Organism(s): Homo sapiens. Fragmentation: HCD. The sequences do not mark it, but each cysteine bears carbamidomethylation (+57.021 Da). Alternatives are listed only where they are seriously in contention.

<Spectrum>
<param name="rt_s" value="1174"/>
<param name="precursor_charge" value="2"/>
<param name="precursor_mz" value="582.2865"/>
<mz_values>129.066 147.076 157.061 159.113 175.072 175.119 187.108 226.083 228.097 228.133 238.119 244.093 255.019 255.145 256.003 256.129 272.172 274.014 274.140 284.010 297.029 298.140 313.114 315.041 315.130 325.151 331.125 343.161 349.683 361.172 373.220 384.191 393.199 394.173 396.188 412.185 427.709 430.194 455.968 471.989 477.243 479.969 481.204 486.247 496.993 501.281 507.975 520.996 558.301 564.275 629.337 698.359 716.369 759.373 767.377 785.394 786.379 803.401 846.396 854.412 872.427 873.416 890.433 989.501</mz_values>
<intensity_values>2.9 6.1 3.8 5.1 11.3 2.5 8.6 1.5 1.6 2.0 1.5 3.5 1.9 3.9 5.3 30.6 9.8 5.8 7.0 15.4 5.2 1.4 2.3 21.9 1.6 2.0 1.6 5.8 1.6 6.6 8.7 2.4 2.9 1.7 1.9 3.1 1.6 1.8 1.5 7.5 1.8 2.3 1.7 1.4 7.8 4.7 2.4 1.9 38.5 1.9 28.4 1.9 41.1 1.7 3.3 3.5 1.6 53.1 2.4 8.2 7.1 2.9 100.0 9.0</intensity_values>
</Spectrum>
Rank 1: SSVSSSAGQTPR (0.99)
Modified residues: none | Mass error: +0.5 ppm | Measured neutral mass: 1162.558 Da | Residues the ladder does not order: none
Annotation: 890.433 is y9, 803.401 is y8, 716.369 is y7, 558.301 is y5, 256.129 is b3-H2O, 629.337 is y6, 175.072 is b2, 272.172 is y2, 989.501 is y10, 373.220 is y3, 187.108 is internal SV, 872.427 is y9-H2O, 274.140 is b3, 361.172 is b4, 147.076 is a2, 343.161 is b4-H2O, 159.113 is internal SV-CO, 501.281 is y4, 255.145 is y2-NH3, 157.061 is b2-H2O, 785.394 is y8-H2O, 129.066 is internal AG, 393.199 is y8-H2O^2, 175.119 is y1, 698.359 is y7-H2O, 430.194 is b5-H2O, 786.379 is y8-NH3, 349.683 is y7-H2O^2, 486.247 is y10-H2O^2